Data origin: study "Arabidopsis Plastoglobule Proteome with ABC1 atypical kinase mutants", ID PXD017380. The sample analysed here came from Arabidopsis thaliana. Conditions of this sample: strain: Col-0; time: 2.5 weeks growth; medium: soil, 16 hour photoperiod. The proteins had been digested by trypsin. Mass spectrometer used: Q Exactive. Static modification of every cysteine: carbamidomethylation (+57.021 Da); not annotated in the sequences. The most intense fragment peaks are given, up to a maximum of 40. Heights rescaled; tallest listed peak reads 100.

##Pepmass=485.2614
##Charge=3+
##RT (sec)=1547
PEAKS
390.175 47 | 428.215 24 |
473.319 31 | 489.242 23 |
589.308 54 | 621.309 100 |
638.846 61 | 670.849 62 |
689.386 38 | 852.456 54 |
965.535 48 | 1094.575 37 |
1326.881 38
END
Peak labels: 473.319 is y4, 489.242 is b4, 589.308 is y10-CH4SO^2+, 621.309 is y10^2+, 638.846 is y11-CH4SO^2+, 670.849 is y11^2+, 689.386 is y6, 852.456 is y7, 965.535 is y8, 1094.575 is y9
Proposed peptide: IVM(+15.99)ELYTDKTPK
Match probability: 99%
Competing matches: none found
Modified residues: oxidation on M3 | Calculated monoisotopic mass: 1452.7534 Da